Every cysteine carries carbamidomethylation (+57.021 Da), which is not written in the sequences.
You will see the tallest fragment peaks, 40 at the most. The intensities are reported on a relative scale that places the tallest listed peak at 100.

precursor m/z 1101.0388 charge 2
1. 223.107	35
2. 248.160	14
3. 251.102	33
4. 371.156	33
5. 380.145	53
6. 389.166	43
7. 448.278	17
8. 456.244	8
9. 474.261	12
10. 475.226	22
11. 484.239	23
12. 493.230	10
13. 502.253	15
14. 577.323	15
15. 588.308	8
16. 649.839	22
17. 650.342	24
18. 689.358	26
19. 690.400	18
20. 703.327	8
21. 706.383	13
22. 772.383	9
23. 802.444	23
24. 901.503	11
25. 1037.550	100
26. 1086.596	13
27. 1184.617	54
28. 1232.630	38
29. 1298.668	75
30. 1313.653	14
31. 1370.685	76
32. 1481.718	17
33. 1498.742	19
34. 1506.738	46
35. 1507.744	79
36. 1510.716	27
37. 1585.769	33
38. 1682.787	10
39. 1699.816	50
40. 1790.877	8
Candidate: ATDTINSQGQ(+0.98)FPSYLETVTK, confident
Modified residues: deamidation on Q10 | Error: +4.3 ppm | Intensity explained: 55% | Protein match: Dynein axonemal assembly factor 5 (DNAAF5, Q86Y56)
Labelled peaks: 223.11: int SY-CO; 248.16: y2; 251.10: int SY; 371.16: b4-H2O; 389.17: b4; 448.28: y4; 484.24: b5-H2O; 493.23: int SYLE; 502.25: b5; 577.32: y5; 690.40: y6; 703.33: b7; 1037.55: y9; 1184.62: y10; 1313.65: y11; 1370.69: y12; 1481.72: y13-NH3; 1498.74: y13; 1585.77: y14; 1682.79: y15-NH3; 1699.82: y15

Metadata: The sample material stems from Homo sapiens. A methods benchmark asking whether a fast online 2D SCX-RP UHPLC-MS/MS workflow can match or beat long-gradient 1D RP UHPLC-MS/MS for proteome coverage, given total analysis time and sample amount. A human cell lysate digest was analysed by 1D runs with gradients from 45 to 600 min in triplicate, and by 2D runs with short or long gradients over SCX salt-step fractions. Sample details: run type: fraction series; material: cell lysate tryptic digest; method: 2D SCX-RP UHPLC-MS/MS, long gradients; fraction: SCX 10 mM salt step. Proteolysis was carried out with trypsin. The spectra were recorded with HCD fragmentation.